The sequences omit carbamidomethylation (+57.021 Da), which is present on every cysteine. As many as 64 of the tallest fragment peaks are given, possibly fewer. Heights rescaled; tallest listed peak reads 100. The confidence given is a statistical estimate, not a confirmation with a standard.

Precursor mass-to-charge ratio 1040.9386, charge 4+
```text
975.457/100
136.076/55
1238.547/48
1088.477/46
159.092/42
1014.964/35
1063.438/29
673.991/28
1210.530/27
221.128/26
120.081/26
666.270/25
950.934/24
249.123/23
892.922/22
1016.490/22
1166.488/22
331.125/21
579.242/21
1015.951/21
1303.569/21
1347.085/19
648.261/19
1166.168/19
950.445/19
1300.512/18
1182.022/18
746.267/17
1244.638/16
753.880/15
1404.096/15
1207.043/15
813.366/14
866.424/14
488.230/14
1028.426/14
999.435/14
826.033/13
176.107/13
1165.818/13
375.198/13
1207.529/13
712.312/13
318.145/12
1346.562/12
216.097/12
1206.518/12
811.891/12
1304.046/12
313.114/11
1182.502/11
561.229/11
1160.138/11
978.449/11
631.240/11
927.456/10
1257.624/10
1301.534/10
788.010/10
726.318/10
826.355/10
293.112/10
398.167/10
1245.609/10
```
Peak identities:
  866.424 y7
  1244.638 y10 +HLQ
  753.880 y12++ +YV
  892.922 y14++ +YD
  950.445 y15++ +D
  1014.964 y16++ +E
  1088.477 y17++ +M(+15.99)
  788.010 y18+++ +W
  1238.547 y20++ +GG
  826.033 y20+++
  1346.562 y22++ +SE
  1165.818 y29+++
  249.123 b2 +FT
  579.242 b5 +SQD
  666.270 b6 +S
  1063.438 b10
  318.145 b3-H2O
  561.229 b5-H2O
  648.261 b6-H2O
  221.128 a2
  216.097 int SQ
  293.112 int YE
  313.114 int SQD-H2O
  331.125 int SQD
  398.167 int PDGQ
  120.081 imm F
  136.076 imm Y
  159.092 imm W
Best match: FTSQDSPDGQYENSEGGWM(+15.99)EDYDYVHLQGKEEFEK
How sure: fairly confident
Next best: none close
Chemical formula: C181H250N44O68S
Theoretical neutral mass: 4159.7178 Da
Bond coverage: 14 of 34
Neutral mass: 4159.725 Da
Order not shown by the fragments: F1-T2, S3-D5, P7-Q10, Y11-N13, S14-E15, Y22-D23, Y24-V25, H26-Q28, G29-K35

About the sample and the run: Source organism: Homo sapiens. Sample conditions: strain: HUVEC; material: endothelial cell lysate immunoprecipitate; genotype: p130Cas 15F mutant overexpression; treatment: VEGF; time: 60 min; extract: p130Cas IP; method: nanoLC-MS/MS Q Exactive, label-free DDA. For digestion, trypsin was used. How were the ions fragmented? By HCD.